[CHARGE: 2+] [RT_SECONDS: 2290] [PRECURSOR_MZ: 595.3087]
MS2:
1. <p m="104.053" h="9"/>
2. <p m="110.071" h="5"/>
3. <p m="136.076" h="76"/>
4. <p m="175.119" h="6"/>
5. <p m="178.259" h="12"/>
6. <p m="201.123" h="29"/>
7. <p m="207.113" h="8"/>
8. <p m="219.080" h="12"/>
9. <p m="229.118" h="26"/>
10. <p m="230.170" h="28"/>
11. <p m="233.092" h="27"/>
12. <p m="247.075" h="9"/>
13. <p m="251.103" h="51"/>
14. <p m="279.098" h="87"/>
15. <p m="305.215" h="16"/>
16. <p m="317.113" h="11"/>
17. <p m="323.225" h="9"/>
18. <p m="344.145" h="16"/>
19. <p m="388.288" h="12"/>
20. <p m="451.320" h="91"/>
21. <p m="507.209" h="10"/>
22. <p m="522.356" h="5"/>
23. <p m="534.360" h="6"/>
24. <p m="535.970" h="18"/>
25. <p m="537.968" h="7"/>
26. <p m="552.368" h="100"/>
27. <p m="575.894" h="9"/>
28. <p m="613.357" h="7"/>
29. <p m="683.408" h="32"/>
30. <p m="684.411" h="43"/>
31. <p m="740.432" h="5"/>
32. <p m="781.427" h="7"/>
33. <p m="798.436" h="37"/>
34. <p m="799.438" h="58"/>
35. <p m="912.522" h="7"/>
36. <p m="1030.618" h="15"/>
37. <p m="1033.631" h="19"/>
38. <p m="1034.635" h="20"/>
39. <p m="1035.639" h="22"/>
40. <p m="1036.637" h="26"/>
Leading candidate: YDIDMTK[TMTpro], firm, 99%
Cleavages seen: 5 of 6
From protein: NADH dehydrogenase [ubiquinone] iron-sulfur protein 8, mitochondrial (Ndufs8, Q8K3J1)
Residues the ladder does not order: Y1-D2
Identified fragments: y2 (552.37), y1 (451.32), b2 (279.10), immonium Y (136.08), a2 (251.10), y4 (798.44), y3 (683.41), int(DI-CO) (201.12), int(DI) (229.12), int(DID) (344.15), tag ion (305.22), int(DM-CO) (219.08), b4 (507.21), int(DM) (247.08), immonium M (104.05), y2-H2O (534.36)

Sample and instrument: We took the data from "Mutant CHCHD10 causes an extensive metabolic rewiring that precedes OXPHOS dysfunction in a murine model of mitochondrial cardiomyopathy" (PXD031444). The origin of the sample is Mus musculus. Experimental condition: material: heart. Protease: trypsin. Instrument = Orbitrap Fusion Lumos; fragmentation = HCD.